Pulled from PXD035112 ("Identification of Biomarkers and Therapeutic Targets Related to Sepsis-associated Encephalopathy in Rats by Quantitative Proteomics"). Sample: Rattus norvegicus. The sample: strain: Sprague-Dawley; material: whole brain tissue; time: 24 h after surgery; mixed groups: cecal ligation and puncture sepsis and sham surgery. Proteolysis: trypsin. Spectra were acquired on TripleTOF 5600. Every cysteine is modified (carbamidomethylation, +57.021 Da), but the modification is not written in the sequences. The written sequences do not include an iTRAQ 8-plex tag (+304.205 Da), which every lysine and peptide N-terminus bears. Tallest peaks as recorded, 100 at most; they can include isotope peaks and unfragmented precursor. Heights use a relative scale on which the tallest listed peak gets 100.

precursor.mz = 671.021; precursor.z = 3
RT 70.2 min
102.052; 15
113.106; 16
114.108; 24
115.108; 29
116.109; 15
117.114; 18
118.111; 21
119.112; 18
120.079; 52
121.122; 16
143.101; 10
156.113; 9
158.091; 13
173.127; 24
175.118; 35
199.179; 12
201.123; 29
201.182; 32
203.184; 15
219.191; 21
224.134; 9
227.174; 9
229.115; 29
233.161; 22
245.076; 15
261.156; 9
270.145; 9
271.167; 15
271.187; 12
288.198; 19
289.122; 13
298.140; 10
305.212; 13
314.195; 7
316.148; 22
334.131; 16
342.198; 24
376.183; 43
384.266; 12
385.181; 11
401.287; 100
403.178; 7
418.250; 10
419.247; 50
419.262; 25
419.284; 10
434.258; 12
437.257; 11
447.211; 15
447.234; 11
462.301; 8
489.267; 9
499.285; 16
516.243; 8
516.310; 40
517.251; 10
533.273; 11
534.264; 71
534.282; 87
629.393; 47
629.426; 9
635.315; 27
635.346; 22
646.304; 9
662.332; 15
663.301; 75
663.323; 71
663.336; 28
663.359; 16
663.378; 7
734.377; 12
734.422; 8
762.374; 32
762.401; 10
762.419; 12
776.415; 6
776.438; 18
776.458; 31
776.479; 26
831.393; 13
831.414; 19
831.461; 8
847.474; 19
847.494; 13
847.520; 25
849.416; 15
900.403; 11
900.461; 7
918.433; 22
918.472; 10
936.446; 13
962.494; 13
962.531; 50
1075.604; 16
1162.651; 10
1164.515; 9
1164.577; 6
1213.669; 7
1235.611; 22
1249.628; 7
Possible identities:
* NDEVSSLDAFLDLIR (confident, 99%)
Modified residues: only the fixed ones | Formula: C81[13C]7H143N22[15N]O30 | Theoretical neutral mass: 2010.0576 Da | Matched intensity: 47% | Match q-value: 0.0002 | Measured neutral mass: 2010.041 Da | Stretches of unproven order: none
Labelled peaks:
- reporter ion, 113.106
- reporter ion, 114.108
- reporter ion, 115.108
- reporter ion, 116.109
- reporter ion, 117.114
- reporter ion, 118.111
- reporter ion, 119.112
- reporter ion, 121.122
- y1-NH3, 158.091
- y1, 175.118
- y2, 288.198
- internal-EVS-H2O, 298.140
- tag ion, 305.212
- internal-EVS, 316.148
- internal-FLD, 376.183
- y3-NH3, 384.266
- y3, 401.287
- internal-EVSS, 403.178
- b1, 419.262
- internal-FLDL, 489.267
- y4-NH3, 499.285
- y4, 516.310
- b2-NH3, 517.251
- b2, 534.282
- y5, 629.393
- b3-NH3, 646.304
- b3, 663.323
- b4, 762.401
- y6, 776.458
- b5-H2O, 831.414
- y7, 847.494
- b5, 849.416
- b6-H2O, 918.433
- b6, 936.446
- y8, 962.531
- y9, 1075.604
- y10, 1162.651
- b8, 1164.577
- b9, 1235.611